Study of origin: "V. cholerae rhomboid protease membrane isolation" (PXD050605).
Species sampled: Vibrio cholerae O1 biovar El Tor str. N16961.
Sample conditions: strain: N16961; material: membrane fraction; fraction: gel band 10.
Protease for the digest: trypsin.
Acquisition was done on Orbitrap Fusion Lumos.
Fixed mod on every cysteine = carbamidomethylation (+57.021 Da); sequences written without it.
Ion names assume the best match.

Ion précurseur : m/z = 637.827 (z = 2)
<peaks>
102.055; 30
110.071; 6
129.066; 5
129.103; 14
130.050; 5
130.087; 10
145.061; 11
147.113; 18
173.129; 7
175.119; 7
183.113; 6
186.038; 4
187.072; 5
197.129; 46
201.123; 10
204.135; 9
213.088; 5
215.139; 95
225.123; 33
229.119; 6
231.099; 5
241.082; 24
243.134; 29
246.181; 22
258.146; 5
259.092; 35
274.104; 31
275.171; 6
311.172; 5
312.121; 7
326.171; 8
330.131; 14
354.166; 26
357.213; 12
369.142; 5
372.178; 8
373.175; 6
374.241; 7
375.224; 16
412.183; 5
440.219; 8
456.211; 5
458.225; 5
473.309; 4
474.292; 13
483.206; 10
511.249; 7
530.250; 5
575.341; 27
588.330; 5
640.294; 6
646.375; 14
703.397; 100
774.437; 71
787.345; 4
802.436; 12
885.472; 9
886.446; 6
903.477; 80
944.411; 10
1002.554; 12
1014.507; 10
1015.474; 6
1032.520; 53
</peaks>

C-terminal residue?
Lysine [K].

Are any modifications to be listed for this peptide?
No.

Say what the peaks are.
102.055 [a1]; 129.066 [internal AG]; 129.103 [y1-H2O]; 130.087 [y1-NH3]; 147.113 [y1]; 173.129 [internal TV-CO]; 183.113 [internal TV-H2O]; 201.123 [internal TV]; 215.139 [a2]; 225.123 [b2-H2O]; 229.119 [internal VE]; 231.099 [internal EE-CO]; 241.082 [internal EE-H2O]; 243.134 [b2]; 246.181 [y2]; 259.092 [internal EE]; 312.121 [internal EEA-H2O]; 330.131 [internal EEA]; 354.166 [b3-H2O]; 357.213 [y3-H2O]; 372.178 [b3]; 375.224 [y3]; 474.292 [y4]; 483.206 [b4-H2O]; 575.341 [y5]; 646.375 [y6]; 703.397 [y7]; 774.437 [y8]; 885.472 [y9-H2O]; 886.446 [y9-NH3]; 903.477 [y9]; 1014.507 [y10-H2O]; 1032.520 [y10]

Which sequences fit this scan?
- ELEEAGATVEVK (0.99)